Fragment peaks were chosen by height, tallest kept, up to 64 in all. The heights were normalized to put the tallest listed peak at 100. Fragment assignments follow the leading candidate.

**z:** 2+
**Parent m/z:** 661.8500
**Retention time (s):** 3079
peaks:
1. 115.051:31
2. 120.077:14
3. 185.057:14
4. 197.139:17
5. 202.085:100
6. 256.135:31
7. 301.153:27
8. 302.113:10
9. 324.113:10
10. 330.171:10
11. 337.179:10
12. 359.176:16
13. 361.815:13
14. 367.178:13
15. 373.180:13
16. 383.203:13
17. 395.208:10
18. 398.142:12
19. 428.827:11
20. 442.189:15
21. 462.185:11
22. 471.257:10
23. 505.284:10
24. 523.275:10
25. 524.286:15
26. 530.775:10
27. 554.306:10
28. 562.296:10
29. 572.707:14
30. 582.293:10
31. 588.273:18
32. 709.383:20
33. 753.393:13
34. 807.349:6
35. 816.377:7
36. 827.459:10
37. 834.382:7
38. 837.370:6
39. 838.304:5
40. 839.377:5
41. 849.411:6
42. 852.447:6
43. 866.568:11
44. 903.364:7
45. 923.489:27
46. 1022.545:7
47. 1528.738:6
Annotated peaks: {"753.393": "y6", "852.447": "y7", "923.489": "y8", "1022.545": "y9", "202.085": "b2", "301.153": "b3", "471.257": "b5", "505.284": "y4-H2O", "185.057": "b2-NH3", "330.171": "internal-VTE"}
Candidates:
1) SNVVAVTEQTFK, high, 90%
PTMs: none; Formula: C58H95N15O20; Monoisotopic mass: 1321.6878 Da; Error: -1.8 ppm; Intensity explained: 34%; Bonds covered: 5 of 11; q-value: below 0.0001; Organism: Corynebacterium glutamicum; Precursor neutral mass: 1321.685 Da; Order taken from the database: S1-N2, T7-K12

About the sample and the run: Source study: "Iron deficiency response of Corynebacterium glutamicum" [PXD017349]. The sample material stems from Corynebacterium glutamicum ATCC 13032. The protease here was trypsin. The spectra were recorded on TripleTOF 6600.